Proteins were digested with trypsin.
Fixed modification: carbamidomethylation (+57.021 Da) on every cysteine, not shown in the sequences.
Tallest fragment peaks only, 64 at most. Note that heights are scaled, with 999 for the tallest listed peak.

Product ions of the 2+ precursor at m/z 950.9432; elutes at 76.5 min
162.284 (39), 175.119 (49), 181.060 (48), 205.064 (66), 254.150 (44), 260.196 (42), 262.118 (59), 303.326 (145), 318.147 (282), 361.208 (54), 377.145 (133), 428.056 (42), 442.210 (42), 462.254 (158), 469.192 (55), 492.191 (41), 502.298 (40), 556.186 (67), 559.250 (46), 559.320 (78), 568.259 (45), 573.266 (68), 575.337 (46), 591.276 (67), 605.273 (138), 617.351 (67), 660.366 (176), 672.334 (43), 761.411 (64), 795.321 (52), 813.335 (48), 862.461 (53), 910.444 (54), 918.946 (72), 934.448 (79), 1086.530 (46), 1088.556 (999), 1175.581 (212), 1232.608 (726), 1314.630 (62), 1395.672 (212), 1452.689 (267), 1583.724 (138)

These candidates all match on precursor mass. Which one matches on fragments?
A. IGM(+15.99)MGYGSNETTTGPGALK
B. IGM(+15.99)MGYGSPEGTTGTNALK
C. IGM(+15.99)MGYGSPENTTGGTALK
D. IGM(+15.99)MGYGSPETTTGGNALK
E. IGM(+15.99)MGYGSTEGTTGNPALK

Choose D, IGM(+15.99)MGYGSPETTTGGNALK. Looking at matched b and y ions, we get 9 for A, 10 for B, 10 for C, 14 for D and 9 for E.

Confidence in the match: confident, 99%
What each peak is: {"y2+": 260.196, "y5+": 502.298, "y6+": 559.320, "y7+": 660.366, "y8+": 761.411, "y9+": 862.461, "y11+": 1088.556, "y12+": 1175.581, "y13+": 1232.608, "y14+": 1395.672, "y15+": 1452.689, "y16+": 1583.724, "b3+": 318.147, "b8+": 813.335, "b3-CH4SO+": 254.150, "b5-CH4SO+": 442.210, "b6-CH4SO+": 605.273, "b8-H2O+": 795.321, "precursor-CH4SO++": 918.946, "internal GM(+15.99)": 205.064}